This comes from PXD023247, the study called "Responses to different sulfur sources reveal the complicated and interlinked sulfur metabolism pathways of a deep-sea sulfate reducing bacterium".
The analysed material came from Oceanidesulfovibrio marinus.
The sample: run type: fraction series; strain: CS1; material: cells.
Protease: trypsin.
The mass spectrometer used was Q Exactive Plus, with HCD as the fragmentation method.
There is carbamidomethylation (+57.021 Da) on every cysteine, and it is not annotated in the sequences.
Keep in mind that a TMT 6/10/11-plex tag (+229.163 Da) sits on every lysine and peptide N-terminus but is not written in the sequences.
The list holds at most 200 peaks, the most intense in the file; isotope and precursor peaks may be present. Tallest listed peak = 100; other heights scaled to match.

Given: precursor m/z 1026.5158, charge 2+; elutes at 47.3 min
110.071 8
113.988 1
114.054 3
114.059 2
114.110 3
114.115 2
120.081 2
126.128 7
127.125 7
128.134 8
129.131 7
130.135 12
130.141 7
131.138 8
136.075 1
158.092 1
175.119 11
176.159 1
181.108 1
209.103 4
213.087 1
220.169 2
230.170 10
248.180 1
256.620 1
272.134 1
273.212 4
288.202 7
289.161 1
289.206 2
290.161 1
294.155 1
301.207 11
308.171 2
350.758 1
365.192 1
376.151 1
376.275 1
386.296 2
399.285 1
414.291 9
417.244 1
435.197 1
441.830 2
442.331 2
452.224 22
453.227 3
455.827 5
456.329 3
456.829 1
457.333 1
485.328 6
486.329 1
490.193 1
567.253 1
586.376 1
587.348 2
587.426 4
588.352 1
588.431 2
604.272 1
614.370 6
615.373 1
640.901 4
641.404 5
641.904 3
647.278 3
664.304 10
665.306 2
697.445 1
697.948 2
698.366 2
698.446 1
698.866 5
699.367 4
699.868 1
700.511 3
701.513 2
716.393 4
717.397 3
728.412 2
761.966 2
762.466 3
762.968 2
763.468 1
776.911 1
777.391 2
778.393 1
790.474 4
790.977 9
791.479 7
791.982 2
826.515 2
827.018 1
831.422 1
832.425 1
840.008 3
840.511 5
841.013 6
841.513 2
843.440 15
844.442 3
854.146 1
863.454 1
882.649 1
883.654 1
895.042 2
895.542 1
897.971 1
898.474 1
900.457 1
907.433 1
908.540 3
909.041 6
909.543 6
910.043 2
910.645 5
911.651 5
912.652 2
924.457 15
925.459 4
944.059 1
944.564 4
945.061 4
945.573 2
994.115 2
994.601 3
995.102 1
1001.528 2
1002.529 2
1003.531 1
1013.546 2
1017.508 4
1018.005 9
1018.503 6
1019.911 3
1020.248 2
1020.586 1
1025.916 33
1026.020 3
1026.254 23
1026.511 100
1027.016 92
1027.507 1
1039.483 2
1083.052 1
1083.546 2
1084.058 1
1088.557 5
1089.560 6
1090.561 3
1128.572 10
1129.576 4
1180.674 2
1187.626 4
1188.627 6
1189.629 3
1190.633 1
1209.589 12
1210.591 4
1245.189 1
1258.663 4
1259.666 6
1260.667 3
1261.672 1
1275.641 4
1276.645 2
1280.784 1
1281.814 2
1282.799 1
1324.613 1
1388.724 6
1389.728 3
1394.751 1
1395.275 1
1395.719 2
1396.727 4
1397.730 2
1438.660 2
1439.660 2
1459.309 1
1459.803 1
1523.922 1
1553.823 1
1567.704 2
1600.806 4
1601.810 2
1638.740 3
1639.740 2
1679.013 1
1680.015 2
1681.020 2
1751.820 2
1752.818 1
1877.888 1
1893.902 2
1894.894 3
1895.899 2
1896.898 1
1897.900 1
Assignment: ALAENDGLDFLPDYNR
Conf.: 0.99
Calculated monoisotopic mass: 2051.0163 Da
Bond coverage: 15 of 15
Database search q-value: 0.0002
Residues the ladder does not order: none
Peak labels: 175.119 [y1+] | 289.161 [y2+] | 452.224 [y3+] | 567.253 [y4+] | 664.304 [y5+] | 777.391 [y6+] | 924.457 [y7+] | 1039.483 [y8+] | 1209.589 [y10+] | 1324.613 [y11+] | 1438.660 [y12+] | 1567.704 [y13+] | 1638.740 [y14+] | 1751.820 [y15+] | 301.207 [b1+] | 414.291 [b2+] | 485.328 [b3+] | 614.370 [b4+] | 728.412 [b5+] | 843.440 [b6+] | 900.457 [b7+] | 1013.546 [b8+] | 1128.572 [b9+] | 1275.641 [b10+] | 1388.724 [b11+] | 1600.806 [b13+] | 158.092 [y1-NH3+] | 272.134 [y2-NH3+] | 435.197 [y3-NH3+] | 647.278 [y5-NH3+] | 907.433 [y7-NH3+] | 273.212 [a1+] | 386.296 [a2+] | 586.376 [a4+] | 1017.508 [parent-H2O++] | 1018.005 [parent-NH3++] | 1026.511 [parent++] | 213.087 [PD internal] | 376.151 [PDY internal] | 490.193 [PDYN internal] | 120.081 [Imm-F] | 136.075 [Imm-Y] | 230.170 [intact tag] | 126.128 [tag reporter] | 127.125 [tag reporter] | 128.134 [tag reporter] | 129.131 [tag reporter] | 130.135 [tag reporter] | 130.141 [tag reporter] | 131.138 [tag reporter] | 453.227 [y3+ isotope] | 486.329 [b3+ isotope] | 615.373 [b4+ isotope] | 665.306 [y5+ isotope] | 778.393 [y6+ isotope] | 844.442 [b6+ isotope] | 925.459 [y7+ isotope] | 1018.503 [parent-NH3++ isotope] | 1027.016 [parent++ isotope] | 1129.576 [b9+ isotope] | 1210.591 [y10+ isotope] | 1276.645 [b10+ isotope] | 1389.728 [b11+ isotope] | 1439.660 [y12+ isotope] | 1601.810 [b13+ isotope] | 1639.740 [y14+ isotope] | 1752.818 [y15+ isotope]
Probable co-eluting peptide: KLPIPGTDLEGVHAVSGLDEAVEIR/3 at m/z 1025.25, with 288.202 [y2+] | 417.244 [y3+] | 587.348 [y5+] | 700.511 [b2+] | 716.393 [y6+] | 831.422 [y7+] | 910.645 [b4+] | 1001.528 [y9+] | 1088.557 [y10+] | 1187.626 [y11+] | 1258.663 [y12+] | 1395.719 [y13+] | 1679.013 [b12+]